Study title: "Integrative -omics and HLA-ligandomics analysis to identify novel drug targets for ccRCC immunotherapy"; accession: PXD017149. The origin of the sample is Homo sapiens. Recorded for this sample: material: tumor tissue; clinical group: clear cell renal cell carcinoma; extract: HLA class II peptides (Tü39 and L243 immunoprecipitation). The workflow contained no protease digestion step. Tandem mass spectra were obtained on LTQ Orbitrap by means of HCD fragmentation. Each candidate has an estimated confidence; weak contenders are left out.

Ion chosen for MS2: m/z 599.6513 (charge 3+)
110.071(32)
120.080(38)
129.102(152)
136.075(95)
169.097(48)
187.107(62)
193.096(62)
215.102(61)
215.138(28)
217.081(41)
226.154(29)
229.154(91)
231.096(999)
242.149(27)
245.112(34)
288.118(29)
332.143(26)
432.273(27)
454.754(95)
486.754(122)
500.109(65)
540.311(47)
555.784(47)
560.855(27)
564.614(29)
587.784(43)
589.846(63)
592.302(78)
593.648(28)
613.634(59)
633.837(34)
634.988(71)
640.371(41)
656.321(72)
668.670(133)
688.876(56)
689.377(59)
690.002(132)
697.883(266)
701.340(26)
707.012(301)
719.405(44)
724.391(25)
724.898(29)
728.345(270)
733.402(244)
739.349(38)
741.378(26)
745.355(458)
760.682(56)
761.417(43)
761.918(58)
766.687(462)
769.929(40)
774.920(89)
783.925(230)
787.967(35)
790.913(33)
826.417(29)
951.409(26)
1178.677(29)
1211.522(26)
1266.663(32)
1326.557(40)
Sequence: KPSPRLGELTVTDATPD - 90%
Elemental formula: C77H129N21O28
Matched intensity: 37%
Neutral mass: 1795.932 Da
Stretches of unproven order: K1-P2, S3-T10, P16-D17
Assignments: 231.10: y_2, 697.88: b_13 2+, 733.40: b_14 2+, 783.93: b_15 2+, 774.92: b_15-H2O 2+, 589.85: b_11 2+, 689.38: b_13-H2O 2+ isotope, 688.88: b_13-H2O 2+, 540.31: b_10 2+, 640.37: b_12 2+, 1178.68: b_11, 226.15: b_2, 288.12: TDA internal, 724.90: b_14-H2O 2+ isotope, 593.65: precursor-H2O 3+, 332.14: y_3, 724.39: b_14-H2O 2+